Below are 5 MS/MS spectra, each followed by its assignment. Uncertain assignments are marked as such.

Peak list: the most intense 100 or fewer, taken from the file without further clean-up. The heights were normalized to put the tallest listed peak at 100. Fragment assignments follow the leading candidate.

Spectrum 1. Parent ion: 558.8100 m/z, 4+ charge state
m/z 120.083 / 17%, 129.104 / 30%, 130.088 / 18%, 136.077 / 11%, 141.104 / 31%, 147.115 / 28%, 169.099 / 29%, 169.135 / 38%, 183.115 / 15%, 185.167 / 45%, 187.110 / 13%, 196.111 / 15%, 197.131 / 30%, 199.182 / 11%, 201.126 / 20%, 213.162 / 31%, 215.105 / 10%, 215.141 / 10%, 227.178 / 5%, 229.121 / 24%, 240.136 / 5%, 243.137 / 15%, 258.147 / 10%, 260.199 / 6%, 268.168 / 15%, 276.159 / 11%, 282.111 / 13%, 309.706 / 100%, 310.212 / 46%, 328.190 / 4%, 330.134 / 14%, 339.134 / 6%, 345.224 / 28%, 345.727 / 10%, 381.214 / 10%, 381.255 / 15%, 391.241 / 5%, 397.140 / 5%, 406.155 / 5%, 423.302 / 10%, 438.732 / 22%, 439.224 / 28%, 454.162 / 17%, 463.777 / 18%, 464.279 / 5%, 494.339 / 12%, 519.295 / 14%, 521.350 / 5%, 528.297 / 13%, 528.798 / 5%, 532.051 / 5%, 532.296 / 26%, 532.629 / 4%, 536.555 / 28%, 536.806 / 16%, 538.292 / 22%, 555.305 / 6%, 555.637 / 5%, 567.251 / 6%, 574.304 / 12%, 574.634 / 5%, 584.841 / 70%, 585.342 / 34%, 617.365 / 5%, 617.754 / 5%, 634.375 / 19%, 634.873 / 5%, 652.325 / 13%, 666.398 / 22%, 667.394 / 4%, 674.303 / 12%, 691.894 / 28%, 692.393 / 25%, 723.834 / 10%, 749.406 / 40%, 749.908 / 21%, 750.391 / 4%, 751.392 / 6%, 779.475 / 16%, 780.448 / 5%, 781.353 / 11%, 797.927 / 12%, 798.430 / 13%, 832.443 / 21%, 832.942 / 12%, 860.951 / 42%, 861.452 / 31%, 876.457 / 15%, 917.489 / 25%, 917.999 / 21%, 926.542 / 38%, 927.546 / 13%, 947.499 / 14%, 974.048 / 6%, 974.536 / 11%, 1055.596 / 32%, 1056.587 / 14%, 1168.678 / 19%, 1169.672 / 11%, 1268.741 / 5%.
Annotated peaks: y1 147.12 | y2 276.16 | y3 439.22 | y4 538.29 | y5 666.40 | y6 779.48 | y7 926.54 | y7++ 463.78 | y8 1055.60 | y8++ 528.30 | y9 1168.68 | y9++ 584.84 | y10++ 634.38 | y11++ 691.89 | y12++ 749.41 | y13++ 797.93 | y13+++ 532.30 | b2 169.10 | b3 268.17 | b4 381.26 | b5 494.34 | y1-H2O 129.10 | y1-NH3 130.09 | y2-H2O 258.15 | y8-H2O++ 519.30 | y14-H2O++ 832.44 | y15-H2O++ 860.95 | y16-H2O++ 917.49 | y17-H2O++ 974.05 | y17-NH3++ 974.54 | b10-H2O 947.50 | a2 141.10 | PV-CO internal 169.14 | VI-CO internal 185.17 | DV-CO internal 187.11 | PV internal 197.13 | IL-CO internal 199.18 | VI internal 213.16 | DV internal 215.11 | LE-CO internal 215.14 | IL internal 227.18 | LE internal 243.14 | DVL internal 328.19 | DDV internal 330.13 | KVY internal 391.24 | PVIL internal 423.30 | immonium F 120.08 | immonium Y 136.08 | y7++ M+1 464.28 | y8++ M+1 528.80 | y13+++ M+1 532.63 | y9++ M+1 585.34 | y10++ M+1 634.87 | y11++ M+1 692.39 | y12++ M+1 749.91 | y13++ M+1 798.43 | y14-H2O++ M+1 832.94 | y15-H2O++ M+1 861.45 | y16-H2O++ M+1 918.00 | y7 M+1 927.55 | y9 M+1 1169.67
First choice: APVILGSPDDVLEFLKVYEK
Confidence in the match: 90%

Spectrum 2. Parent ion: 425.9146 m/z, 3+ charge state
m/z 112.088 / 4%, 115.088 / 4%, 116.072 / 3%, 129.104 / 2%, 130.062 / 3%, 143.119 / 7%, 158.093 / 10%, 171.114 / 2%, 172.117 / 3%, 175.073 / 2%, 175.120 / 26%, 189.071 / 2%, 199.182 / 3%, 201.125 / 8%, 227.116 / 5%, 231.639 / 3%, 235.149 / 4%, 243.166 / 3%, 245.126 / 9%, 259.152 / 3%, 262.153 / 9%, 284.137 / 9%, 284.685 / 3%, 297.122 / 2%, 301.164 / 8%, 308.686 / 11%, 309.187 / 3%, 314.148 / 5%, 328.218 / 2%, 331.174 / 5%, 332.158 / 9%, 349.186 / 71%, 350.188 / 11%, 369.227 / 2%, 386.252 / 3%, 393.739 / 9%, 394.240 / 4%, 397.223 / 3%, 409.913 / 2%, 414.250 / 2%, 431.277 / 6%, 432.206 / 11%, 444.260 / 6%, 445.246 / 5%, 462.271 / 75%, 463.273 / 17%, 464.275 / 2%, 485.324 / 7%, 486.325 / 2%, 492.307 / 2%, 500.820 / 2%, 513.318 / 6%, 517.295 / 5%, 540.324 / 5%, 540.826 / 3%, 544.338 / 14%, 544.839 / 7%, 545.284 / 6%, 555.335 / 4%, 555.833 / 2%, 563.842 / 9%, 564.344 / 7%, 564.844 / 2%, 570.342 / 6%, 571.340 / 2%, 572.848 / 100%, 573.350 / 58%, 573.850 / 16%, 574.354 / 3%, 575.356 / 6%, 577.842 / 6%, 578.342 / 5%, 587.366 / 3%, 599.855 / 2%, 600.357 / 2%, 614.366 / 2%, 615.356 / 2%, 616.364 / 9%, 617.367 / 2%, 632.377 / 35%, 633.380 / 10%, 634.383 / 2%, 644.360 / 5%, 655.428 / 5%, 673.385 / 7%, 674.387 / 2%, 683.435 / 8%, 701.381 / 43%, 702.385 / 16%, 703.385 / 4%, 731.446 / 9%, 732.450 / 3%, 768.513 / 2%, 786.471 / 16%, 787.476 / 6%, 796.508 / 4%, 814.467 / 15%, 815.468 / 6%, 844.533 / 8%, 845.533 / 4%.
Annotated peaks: y1 175.12 | y2 262.15 | y3 349.19 | y4 462.27 | y4++ 231.64 | y5 575.36 | y6 632.38 | y7 731.45 | y8 844.53 | y9++ 500.82 | y10++ 544.34 | y11++ 572.85 | b2 189.07 | b4 432.21 | b6 644.36 | b7 701.38 | b8 814.47 | y1-NH3 158.09 | y2-NH3 245.13 | y3-H2O 331.17 | y3-NH3 332.16 | y4-H2O 444.26 | y4-NH3 445.25 | y6-H2O 614.37 | y6-NH3 615.36 | y9-NH3++ 492.31 | y11-H2O++ 563.84 | a6 616.36 | a7 673.39 | a8 786.47 | GI-CO internal 143.12 | GI internal 171.11 | SS internal 175.07 | IS internal 201.13 | GSR internal 301.16 | GSRL internal 414.25 | immonium R-NH3 112.09 | y3 M+1 350.19 | y4 M+1 463.27 | y4 M+2 464.28 | y10++ M+1 544.84 | y11-H2O++ M+1 564.34 | y11-H2O++ M+2 564.84 | y11++ M+1 573.35 | y11++ M+2 573.85 | y11++ M+3 574.35 | a6 M+1 617.37 | y6 M+1 633.38 | y6 M+2 634.38 | a7 M+1 674.39 | b7 M+1 702.39 | b7 M+2 703.39 | y7 M+1 732.45 | a8 M+1 787.48 | b8 M+1 815.47 | y8 M+1 845.53
First choice: MGSRLVGIISSR
Confidence in the match: 99%

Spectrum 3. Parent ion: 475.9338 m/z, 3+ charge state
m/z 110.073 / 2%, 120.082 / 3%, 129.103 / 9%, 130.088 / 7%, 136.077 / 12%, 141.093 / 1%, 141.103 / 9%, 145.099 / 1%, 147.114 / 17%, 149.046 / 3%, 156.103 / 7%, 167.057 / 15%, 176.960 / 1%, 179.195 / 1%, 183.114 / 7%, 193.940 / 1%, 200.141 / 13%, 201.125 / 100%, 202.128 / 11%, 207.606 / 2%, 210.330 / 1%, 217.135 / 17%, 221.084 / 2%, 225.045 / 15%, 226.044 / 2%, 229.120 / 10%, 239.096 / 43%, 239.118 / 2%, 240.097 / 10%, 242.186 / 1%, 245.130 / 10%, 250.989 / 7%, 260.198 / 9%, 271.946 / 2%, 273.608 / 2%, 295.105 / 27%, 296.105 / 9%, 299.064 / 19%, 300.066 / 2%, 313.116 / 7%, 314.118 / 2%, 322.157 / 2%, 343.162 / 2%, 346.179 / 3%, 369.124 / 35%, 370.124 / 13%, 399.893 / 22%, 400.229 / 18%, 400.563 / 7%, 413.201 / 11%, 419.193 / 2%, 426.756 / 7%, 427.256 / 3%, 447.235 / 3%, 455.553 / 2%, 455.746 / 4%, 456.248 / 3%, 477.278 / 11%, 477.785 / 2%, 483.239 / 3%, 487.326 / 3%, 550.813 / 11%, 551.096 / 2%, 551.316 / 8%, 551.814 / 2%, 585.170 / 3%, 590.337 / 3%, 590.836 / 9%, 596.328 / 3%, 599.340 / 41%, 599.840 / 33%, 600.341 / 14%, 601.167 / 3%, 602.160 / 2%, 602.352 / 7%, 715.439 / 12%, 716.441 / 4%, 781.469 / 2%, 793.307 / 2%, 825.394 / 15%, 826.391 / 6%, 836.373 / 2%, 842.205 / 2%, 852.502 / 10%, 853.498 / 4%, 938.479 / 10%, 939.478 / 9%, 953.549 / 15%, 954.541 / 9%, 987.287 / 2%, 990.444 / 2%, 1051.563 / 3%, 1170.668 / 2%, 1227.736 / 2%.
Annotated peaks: y1 147.11 | y2 260.20 | y4 487.33 | y5 602.35 | y6 715.44 | y7 852.50 | y7++ 426.76 | y8 953.55 | y9++ 550.81 | y10++ 599.34 | y10+++ 399.89 | b2 229.12 | y1-H2O 129.10 | y1-NH3 130.09 | y2-H2O 242.19 | y10-H2O++ 590.34 | a2 201.13 | LDN internal 343.16 | PFT internal 346.18 | LDNI internal 456.25 | PFTH internal 483.24 | immonium H 110.07 | immonium F 120.08 | a2 M+1 202.13 | y10+++ M+1 400.23 | y10+++ M+2 400.56 | y7++ M+1 427.26 | y9++ M+1 551.32 | y9++ M+2 551.81 | y10++ M+1 599.84 | y10++ M+2 600.34 | y6 M+1 716.44 | y7 M+1 853.50
First choice: N[Deamidated]IPFTHLDNILK
Confidence in the match: 99%

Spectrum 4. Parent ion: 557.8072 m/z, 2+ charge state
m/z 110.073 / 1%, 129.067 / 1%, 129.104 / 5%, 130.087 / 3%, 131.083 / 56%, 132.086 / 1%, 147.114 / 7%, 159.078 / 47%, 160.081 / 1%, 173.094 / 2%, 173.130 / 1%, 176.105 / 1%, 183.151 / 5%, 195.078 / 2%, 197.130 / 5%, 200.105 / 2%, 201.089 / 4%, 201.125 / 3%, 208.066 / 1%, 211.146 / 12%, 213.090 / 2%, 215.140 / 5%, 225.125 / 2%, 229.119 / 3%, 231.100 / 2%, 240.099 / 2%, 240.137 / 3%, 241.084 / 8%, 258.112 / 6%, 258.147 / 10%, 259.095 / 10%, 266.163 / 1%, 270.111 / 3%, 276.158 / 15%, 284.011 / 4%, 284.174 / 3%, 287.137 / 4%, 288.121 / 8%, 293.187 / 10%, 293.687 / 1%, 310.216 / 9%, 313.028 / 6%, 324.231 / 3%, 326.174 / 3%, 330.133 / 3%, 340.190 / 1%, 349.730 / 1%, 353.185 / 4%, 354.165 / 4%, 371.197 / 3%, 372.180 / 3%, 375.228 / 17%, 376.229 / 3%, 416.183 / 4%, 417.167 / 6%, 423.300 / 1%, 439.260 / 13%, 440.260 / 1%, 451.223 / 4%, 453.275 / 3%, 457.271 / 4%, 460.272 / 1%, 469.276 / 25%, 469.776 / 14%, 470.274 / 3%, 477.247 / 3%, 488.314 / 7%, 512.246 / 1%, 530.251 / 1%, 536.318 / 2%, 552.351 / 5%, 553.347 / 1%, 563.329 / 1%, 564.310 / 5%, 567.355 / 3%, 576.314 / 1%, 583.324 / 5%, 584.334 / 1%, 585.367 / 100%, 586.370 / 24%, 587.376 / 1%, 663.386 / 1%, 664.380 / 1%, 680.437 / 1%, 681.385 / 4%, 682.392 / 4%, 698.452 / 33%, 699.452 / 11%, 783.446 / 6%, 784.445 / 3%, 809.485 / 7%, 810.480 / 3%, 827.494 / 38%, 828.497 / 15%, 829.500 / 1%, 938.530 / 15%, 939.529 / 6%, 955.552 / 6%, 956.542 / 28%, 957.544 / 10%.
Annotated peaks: y1 147.11 | y2 276.16 | y3 375.23 | y4 488.31 | y5 585.37 | y5++ 293.19 | y6 698.45 | y6++ 349.73 | y7 827.49 | y8 956.54 | b2 159.08 | b3 288.12 | b4 417.17 | b5 530.25 | y1-H2O 129.10 | y1-NH3 130.09 | y2-H2O 258.15 | y5-H2O 567.36 | y6-H2O 680.44 | y7-H2O 809.49 | y8-H2O 938.53 | b3-H2O 270.11 | a2 131.08 | AQ[Deamidated]-CO internal 173.09 | LP-CO internal 183.15 | AQ[Deamidated] internal 201.09 | VE-CO internal 201.13 | LP internal 211.15 | VE internal 229.12 | Q[Deamidated]E-CO internal 231.10 | Q[Deamidated]E-H2O internal 241.08 | Q[Deamidated]E internal 259.10 | PLV internal 310.22 | LPL internal 324.23 | AQ[Deamidated]E internal 330.13 | ELP internal 340.19 | Q[Deamidated]EL internal 372.18 | LPLV internal 423.30 | PLVE internal 439.26 | ELPL internal 453.28 | a2 M+1 132.09 | b2 M+1 160.08 | y5++ M+1 293.69 | y3 M+1 376.23 | PLVE internal M+1 440.26 | y5 M+1 586.37 | y5 M+2 587.38 | y6 M+1 699.45 | y7 M+1 828.50 | y7 M+2 829.50 | y8-H2O M+1 939.53 | y8 M+1 957.54
First choice: SAQ[Deamidated]ELPLVEK
Confidence in the match: 99%

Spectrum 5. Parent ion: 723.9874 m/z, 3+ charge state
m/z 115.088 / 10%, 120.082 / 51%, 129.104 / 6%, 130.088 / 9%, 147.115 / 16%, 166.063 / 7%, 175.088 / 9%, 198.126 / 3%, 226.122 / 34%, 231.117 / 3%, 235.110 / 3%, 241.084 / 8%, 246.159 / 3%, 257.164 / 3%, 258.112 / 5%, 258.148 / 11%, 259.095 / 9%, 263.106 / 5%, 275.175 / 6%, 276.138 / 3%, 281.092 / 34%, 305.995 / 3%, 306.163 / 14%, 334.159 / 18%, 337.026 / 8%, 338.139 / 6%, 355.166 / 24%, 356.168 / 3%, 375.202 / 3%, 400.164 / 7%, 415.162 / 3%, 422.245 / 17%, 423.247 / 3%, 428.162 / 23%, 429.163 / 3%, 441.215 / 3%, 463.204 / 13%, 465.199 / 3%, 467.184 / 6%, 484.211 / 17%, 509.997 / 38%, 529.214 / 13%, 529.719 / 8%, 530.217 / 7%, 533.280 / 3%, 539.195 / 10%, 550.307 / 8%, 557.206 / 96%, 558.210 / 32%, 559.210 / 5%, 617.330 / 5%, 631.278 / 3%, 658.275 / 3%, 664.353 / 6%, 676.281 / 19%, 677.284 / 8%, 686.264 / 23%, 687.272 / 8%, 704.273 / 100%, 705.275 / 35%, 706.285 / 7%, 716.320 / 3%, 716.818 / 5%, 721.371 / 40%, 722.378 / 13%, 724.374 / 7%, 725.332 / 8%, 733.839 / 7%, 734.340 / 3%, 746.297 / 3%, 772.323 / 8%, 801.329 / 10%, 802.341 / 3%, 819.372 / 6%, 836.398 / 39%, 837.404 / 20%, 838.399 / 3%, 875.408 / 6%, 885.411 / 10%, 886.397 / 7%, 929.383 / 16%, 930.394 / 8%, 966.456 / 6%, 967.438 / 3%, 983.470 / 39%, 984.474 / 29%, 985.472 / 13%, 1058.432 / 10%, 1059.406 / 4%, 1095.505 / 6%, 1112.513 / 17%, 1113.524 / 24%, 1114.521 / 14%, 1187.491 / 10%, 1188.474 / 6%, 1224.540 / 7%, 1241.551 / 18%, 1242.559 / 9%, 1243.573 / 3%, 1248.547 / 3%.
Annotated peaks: y1 147.12 | y2 275.18 | y3 422.25 | y4 550.31 | y5 664.35 | y6 721.37 | y7 836.40 | y8 983.47 | y9 1112.51 | y10 1241.55 | y12++ 733.84 | b3 400.16 | y1-H2O 129.10 | y1-NH3 130.09 | y2-H2O 257.16 | y2-NH3 258.15 | y4-NH3 533.28 | y7-NH3 819.37 | y10-NH3 1224.54 | PQE internal 355.17 | DGNQ internal 415.16 | PQEE internal 484.21 | PQEEF internal 631.28 | immonium F 120.08 | PQE internal M+1 356.17 | y3 M+1 423.25 | y6 M+1 722.38 | y12++ M+1 734.34 | y7 M+1 837.40 | y8 M+1 984.47 | y8 M+2 985.47 | y9 M+1 1113.52 | y9 M+2 1114.52 | y10 M+1 1242.56 | y10 M+2 1243.57
First choice: HDFRFPQEEFDGNQFQK as its M+1 isotope
Confidence in the match: 70%
Could also be: HDFRFPQ[Deamidated]EEFDGNQFQK, probability 15%; anything else, probability 15%
Deamidation and a 13C precursor both add about 1 Da.

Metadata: Sample origin: Homo sapiens. Proteolysis: trypsin. Tandem mass spectra were obtained by HCD.